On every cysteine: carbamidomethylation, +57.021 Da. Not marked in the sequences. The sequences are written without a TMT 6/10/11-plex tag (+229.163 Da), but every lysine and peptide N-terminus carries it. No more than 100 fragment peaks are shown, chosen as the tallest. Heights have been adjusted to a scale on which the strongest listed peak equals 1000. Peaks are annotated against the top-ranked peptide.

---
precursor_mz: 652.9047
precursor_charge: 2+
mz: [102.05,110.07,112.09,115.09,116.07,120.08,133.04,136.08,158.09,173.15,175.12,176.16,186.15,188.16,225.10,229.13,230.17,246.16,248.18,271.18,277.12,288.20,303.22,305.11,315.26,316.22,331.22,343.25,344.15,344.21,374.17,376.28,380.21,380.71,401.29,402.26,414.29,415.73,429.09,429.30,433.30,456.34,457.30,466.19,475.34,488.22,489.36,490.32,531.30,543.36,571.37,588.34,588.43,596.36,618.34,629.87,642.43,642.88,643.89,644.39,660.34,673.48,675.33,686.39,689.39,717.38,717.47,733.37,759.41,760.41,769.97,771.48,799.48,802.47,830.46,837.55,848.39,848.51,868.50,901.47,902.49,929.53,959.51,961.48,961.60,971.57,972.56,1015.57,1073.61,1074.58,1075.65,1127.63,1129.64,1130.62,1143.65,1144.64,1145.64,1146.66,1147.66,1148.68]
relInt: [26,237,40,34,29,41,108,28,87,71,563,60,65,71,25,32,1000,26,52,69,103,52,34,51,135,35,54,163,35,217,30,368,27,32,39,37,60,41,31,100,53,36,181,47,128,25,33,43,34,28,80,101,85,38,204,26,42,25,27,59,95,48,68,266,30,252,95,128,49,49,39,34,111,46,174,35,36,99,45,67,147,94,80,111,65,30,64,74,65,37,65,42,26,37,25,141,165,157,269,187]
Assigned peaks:
| m/z | ion |
|---|---|
| 102.05 | Imm-E |
| 230.17 | tag ion |
| 316.22 | a1 |
| 344.21 | b1 |
| 374.17 | internal-LME |
| 376.28 | y1 |
| 429.30 | a2 |
| 457.30 | b2 |
| 475.34 | y2 |
| 588.34 | b3 |
| 588.43 | y3 |
| 644.39 | precursor-NH3(2+) |
| 689.39 | a4 |
| 717.38 | b4 |
| 717.47 | y4 |
| 802.47 | a5 |
| 830.46 | b5 |
| 848.51 | y5 |
| 929.53 | b6 |
| 961.60 | y6 |
Rank 1: NLMEIVK
Confidence: 0.99
Elemental formula: C53[13C]8H107N11[15N]2O15S
Calculated monoisotopic mass: 1303.7939 Da
Mass error: +0.7 ppm
Bond coverage: 6 of 6
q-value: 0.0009
Protein: AP-3 complex subunit delta-1 (Ap3d1, F7F0K5)
Location: 372-378
Order taken from the database: none

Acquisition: The sample was prepared from Rattus norvegicus. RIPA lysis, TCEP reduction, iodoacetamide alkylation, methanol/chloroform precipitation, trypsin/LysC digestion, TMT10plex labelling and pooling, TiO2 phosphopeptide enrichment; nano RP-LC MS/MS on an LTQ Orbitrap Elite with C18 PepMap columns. Sample details: strain: INS-1E; material: cell lysate; medium: Krebs-Ringer bicarbonate HEPES buffer; multiplexed conditions: high glucose 16.7 mM and low glucose 2.5 mM at 5, 30 and 60 min. Proteins were subjected to digestion with trypsin. Instrument = LTQ Orbitrap Elite.